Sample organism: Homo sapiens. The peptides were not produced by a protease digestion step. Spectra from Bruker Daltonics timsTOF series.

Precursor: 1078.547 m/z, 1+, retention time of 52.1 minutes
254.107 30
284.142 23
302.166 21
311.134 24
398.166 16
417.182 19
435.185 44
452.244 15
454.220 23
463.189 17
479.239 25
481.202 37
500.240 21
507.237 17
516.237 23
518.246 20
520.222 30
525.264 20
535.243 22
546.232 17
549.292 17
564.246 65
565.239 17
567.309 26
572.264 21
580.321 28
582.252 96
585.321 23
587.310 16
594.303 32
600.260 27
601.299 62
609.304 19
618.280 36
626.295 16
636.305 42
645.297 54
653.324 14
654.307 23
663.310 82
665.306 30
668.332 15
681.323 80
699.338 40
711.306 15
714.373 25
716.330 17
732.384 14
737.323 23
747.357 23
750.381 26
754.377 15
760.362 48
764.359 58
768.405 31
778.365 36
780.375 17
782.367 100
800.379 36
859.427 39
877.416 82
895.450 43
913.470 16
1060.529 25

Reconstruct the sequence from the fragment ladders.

The neutral mass is 1077.540 Da for the 1+ precursor at m/z 1078.547.

Stepping through the b ions from the N-terminus, beginning from a proton (1.007):
b2 311.134: +310.127 = perhaps F + Y (order unknown)
b3 398.166: +87.032 = S
b5 600.260: +202.094 = perhaps A + M, or C + V, or T + T (order unknown)
b6 699.338: +99.078 = V
b7 800.379: +101.041 = T
b8 913.470: +113.091 = L/I
From the last b ion to the whole peptide (MH+ - H2O): 147.07 = F

From these steps alone: {310.127}S{202.094}VTLF. L is written for L/I.

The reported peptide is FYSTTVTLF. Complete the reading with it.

FY accounts for the 310.127 gap (calc. 310.132).
TT accounts for the 202.094 gap (calc. 202.095).
Total: 1077.538 Da calculated, 1077.540 Da from the precursor.

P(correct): 99%
Labelled peaks: internal-TTV = 302.17 | b(2) = 311.13 | b(3) = 398.17 | b(4)-H2O = 481.20 | a(5) = 572.26 | y(5) = 580.32 | b(5)-H2O = 582.25 | b(5) = 600.26 | b(6)-H2O = 681.32 | b(6) = 699.34 | y(7)-H2O = 750.38 | y(7) = 768.41 | b(7)-H2O = 782.37 | b(7) = 800.38 | b(8)-H2O = 895.45 | b(8) = 913.47 | precursor-H2O = 1060.53